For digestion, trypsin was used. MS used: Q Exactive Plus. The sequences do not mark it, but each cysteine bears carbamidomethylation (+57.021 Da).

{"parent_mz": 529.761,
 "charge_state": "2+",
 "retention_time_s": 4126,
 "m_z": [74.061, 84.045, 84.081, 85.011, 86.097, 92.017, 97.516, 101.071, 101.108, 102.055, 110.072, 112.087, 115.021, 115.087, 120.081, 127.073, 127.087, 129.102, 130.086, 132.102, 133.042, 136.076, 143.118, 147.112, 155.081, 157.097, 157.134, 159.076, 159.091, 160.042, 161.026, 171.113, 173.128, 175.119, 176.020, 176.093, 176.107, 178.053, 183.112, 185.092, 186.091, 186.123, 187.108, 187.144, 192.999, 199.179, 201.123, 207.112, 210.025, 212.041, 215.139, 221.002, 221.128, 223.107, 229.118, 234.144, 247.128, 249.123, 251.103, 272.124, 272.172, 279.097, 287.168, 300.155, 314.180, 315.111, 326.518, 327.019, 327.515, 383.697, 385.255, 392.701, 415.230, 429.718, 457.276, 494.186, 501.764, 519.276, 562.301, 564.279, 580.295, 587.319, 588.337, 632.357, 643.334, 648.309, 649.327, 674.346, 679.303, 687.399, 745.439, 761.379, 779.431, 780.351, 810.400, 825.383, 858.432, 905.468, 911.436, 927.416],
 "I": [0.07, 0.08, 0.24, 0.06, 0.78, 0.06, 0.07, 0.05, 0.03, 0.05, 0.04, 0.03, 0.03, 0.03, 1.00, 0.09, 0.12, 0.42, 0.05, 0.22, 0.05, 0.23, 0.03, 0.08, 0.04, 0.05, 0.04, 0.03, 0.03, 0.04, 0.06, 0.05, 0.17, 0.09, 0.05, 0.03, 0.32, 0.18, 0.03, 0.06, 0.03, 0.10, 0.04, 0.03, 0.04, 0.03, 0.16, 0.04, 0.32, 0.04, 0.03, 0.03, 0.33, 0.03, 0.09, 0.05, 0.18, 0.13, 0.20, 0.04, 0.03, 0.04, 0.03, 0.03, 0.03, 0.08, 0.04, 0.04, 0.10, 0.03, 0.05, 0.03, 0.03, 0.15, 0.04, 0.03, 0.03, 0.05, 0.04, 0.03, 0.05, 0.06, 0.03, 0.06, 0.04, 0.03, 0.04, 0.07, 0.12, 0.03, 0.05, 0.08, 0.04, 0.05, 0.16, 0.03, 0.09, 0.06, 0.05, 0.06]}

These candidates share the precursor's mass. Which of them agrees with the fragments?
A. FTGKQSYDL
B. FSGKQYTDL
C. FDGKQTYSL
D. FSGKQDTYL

A

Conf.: firm, 99%
Peaks accounted for: imm. F = 120.081 | imm. L/I = 86.097 | a2 = 221.128 | imm. K-NH3 = 84.081 | imm. Y = 136.076 | y1 = 132.102 | y2 = 247.128 | y7 = 810.400 | b2 = 249.123 | y2-H2O = 229.118 | imm. Q-NH3 = 84.045 | imm. T = 74.061 | b8 = 927.416 | y8 = 911.436 | imm. Q = 101.071 | b5 = 562.301 | b6 = 649.327 | internal GKQ = 314.180 | internal TGKQ = 415.230 | imm. K = 101.108 | internal TGK = 287.168 | internal QSYD = 494.186
Likely co-fragmented peptide: GPCLIEGVSK, 2+, precursor 530.28. Ions: y1 = 147.112 | b2 = 155.081 | y2 = 234.144 | b3 = 315.111 | y5 = 519.276 | y6 = 632.357 | y7 = 745.439 | y8 = 905.468